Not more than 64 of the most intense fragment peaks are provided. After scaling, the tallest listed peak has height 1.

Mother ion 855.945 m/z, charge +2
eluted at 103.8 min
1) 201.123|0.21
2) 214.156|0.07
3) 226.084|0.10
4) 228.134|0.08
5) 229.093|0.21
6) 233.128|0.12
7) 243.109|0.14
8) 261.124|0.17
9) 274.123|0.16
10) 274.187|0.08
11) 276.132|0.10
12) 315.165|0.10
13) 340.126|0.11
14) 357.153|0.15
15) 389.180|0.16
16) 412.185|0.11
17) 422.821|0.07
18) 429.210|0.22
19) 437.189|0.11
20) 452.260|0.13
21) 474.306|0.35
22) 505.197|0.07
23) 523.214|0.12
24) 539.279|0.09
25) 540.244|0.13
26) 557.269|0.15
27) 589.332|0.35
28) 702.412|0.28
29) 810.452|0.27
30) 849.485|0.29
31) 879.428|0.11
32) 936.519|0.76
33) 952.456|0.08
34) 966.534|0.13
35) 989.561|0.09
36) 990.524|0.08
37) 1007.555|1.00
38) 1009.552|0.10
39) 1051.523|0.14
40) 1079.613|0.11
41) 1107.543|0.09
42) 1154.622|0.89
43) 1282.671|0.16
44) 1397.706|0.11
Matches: {"SLNNQFASFIDK(lac)VR": "75%"}
Explained peaks:
| m/z | ion |
|---|---|
| 201.123 | b2 |
| 228.134 | internal LN |
| 229.093 | internal NN |
| 243.109 | internal NQ |
| 274.187 | y2 |
| 276.132 | internal QF |
| 315.165 | b3 |
| 357.153 | internal NNQ |
| 412.185 | b4-17 |
| 429.210 | b4 |
| 474.306 | y3 |
| 540.244 | b5-17 |
| 557.269 | b5 |
| 589.332 | y4 |
| 702.412 | y5 |
| 849.485 | y6 |
| 936.519 | y7 |
| 990.524 | y8-17 |
| 1007.555 | y8 |
| 1154.622 | y9 |
| 1282.671 | y10 |

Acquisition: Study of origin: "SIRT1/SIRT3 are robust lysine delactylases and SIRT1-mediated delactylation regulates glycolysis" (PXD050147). This one is from Homo sapiens. Proteolysis: trypsin. Data were collected with HCD fragmentation on Q Exactive HF.